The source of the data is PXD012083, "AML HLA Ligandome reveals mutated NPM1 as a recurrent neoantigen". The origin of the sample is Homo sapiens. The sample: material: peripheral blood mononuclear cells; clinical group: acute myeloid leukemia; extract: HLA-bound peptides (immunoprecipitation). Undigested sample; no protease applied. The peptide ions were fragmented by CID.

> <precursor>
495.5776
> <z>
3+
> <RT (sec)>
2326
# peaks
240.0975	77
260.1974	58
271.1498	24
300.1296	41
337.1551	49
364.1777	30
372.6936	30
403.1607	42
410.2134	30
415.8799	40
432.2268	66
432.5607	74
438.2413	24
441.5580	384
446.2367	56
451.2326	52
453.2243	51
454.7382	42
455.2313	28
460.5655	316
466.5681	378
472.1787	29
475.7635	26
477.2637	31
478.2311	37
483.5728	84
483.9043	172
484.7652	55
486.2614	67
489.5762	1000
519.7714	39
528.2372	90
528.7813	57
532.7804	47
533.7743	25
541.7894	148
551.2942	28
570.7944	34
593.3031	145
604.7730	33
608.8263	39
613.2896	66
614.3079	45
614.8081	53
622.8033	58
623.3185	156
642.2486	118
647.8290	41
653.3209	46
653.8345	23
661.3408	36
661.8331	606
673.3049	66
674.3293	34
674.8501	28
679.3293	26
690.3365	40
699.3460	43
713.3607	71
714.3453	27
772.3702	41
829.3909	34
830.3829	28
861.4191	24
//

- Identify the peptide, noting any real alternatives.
  1) (-17.03)-QQYNRVGKVEHGS (confidence 0.99)

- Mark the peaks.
  300.1296: y3 +HGS; 528.2372: y5 +VE; 713.3607: y7 +GK; 484.7652: y9(2+) +RV; 541.7894: y10(2+) +N; 623.3185: y11(2+) +Y; 415.8799: y11(3+); 240.0975: b2 +(-17.03)-QQ; 403.1607: b3 +Y; 673.3049: b5 +NR; 337.1551: b5(2+); 772.3702: b6 +V; 829.3909: b7 +G; 528.7813: b9(2+) +KV; 593.3031: b10(2+) +E; 661.8331: b11(2+) +H; 690.3365: b12(2+) +G; 475.7635: y9-H2O(2+); 532.7804: y10-H2O(2+); 614.3079: y11-H2O(2+); 614.8081: y11-NH3(2+); 519.7714: b9-H2O(2+); 653.3209: b11-NH3(2+); 489.5762: parent-H2O(3+); 271.1498: int. NR